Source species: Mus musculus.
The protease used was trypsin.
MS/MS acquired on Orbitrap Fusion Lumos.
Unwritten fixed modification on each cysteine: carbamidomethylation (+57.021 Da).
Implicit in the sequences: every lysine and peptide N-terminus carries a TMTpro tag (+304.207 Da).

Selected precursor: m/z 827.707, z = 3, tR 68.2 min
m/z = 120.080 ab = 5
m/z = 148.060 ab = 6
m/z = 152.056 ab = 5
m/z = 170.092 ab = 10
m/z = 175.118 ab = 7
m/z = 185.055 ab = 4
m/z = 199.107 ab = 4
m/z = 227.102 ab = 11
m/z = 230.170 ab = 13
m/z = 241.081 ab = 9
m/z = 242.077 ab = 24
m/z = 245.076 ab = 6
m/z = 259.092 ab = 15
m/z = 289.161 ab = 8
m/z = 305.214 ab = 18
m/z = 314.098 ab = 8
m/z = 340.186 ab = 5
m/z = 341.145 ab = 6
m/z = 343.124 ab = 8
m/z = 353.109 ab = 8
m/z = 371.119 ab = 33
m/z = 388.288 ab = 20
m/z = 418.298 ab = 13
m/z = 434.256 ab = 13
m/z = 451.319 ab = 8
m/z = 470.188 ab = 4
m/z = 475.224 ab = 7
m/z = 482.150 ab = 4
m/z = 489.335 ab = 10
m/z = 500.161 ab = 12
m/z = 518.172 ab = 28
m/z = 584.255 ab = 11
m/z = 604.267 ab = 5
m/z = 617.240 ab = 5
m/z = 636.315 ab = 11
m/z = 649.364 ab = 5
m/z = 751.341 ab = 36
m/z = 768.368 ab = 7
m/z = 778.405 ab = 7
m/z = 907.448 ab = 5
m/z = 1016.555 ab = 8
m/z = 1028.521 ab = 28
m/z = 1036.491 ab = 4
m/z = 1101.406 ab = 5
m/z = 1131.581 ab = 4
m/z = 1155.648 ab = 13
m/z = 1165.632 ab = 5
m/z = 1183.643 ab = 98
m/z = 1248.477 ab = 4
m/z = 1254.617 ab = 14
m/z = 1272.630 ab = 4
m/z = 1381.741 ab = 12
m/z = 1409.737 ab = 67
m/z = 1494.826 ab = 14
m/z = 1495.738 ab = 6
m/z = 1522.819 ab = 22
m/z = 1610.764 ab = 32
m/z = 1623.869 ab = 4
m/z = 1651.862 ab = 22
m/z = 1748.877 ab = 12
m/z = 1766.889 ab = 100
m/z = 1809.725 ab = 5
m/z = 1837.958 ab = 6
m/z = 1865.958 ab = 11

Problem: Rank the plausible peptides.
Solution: ESDDKPEIEDVGS(+79.97)DEE (almost certain)

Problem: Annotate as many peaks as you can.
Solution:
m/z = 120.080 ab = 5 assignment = n/a
m/z = 148.060 ab = 6 assignment = y1
m/z = 152.056 ab = 5 assignment = n/a
m/z = 170.092 ab = 10 assignment = n/a
m/z = 175.118 ab = 7 assignment = n/a
m/z = 185.055 ab = 4 assignment = n/a
m/z = 199.107 ab = 4 assignment = int PE-CO
m/z = 227.102 ab = 11 assignment = int PE
m/z = 230.170 ab = 13 assignment = n/a
m/z = 241.081 ab = 9 assignment = n/a
m/z = 242.077 ab = 24 assignment = n/a
m/z = 245.076 ab = 6 assignment = int ED
m/z = 259.092 ab = 15 assignment = y2-H2O
m/z = 289.161 ab = 8 assignment = n/a
m/z = 305.214 ab = 18 assignment = whole tag
m/z = 314.098 ab = 8 assignment = n/a
m/z = 340.186 ab = 5 assignment = int PEI
m/z = 341.145 ab = 6 assignment = n/a
m/z = 343.124 ab = 8 assignment = n/a
m/z = 353.109 ab = 8 assignment = n/a
m/z = 371.119 ab = 33 assignment = n/a
m/z = 388.288 ab = 20 assignment = n/a
m/z = 418.298 ab = 13 assignment = n/a
m/z = 434.256 ab = 13 assignment = b1
m/z = 451.319 ab = 8 assignment = n/a
m/z = 470.188 ab = 4 assignment = n/a
m/z = 475.224 ab = 7 assignment = n/a
m/z = 482.150 ab = 4 assignment = n/a
m/z = 489.335 ab = 10 assignment = n/a
m/z = 500.161 ab = 12 assignment = n/a
m/z = 518.172 ab = 28 assignment = y5-H3PO4
m/z = 584.255 ab = 11 assignment = int PEIED
m/z = 604.267 ab = 5 assignment = n/a
m/z = 617.240 ab = 5 assignment = y6-H3PO4
m/z = 636.315 ab = 11 assignment = b3
m/z = 649.364 ab = 5 assignment = n/a
m/z = 751.341 ab = 36 assignment = b4
m/z = 768.368 ab = 7 assignment = n/a
m/z = 778.405 ab = 7 assignment = n/a
m/z = 907.448 ab = 5 assignment = n/a
m/z = 1016.555 ab = 8 assignment = n/a
m/z = 1028.521 ab = 28 assignment = n/a
m/z = 1036.491 ab = 4 assignment = b13-H2O 2+
m/z = 1101.406 ab = 5 assignment = n/a
m/z = 1131.581 ab = 4 assignment = n/a
m/z = 1155.648 ab = 13 assignment = a5
m/z = 1165.632 ab = 5 assignment = b5-H2O
m/z = 1183.643 ab = 98 assignment = b5
m/z = 1248.477 ab = 4 assignment = n/a
m/z = 1254.617 ab = 14 assignment = n/a
m/z = 1272.630 ab = 4 assignment = n/a
m/z = 1381.741 ab = 12 assignment = a7
m/z = 1409.737 ab = 67 assignment = b7
m/z = 1494.826 ab = 14 assignment = a8
m/z = 1495.738 ab = 6 assignment = n/a
m/z = 1522.819 ab = 22 assignment = b8
m/z = 1610.764 ab = 32 assignment = n/a
m/z = 1623.869 ab = 4 assignment = a9
m/z = 1651.862 ab = 22 assignment = b9
m/z = 1748.877 ab = 12 assignment = b10-H2O
m/z = 1766.889 ab = 100 assignment = b10
m/z = 1809.725 ab = 5 assignment = n/a
m/z = 1837.958 ab = 6 assignment = a11
m/z = 1865.958 ab = 11 assignment = b11

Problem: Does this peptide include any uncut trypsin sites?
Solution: Count: 0.

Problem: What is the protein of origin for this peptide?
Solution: Heat shock protein HSP 90-alpha (Hsp90aa1, P07901), residues 251 to 266.

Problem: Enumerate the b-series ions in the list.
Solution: b1, b3, b4, b5, b7, b8, b9, b10 and b11.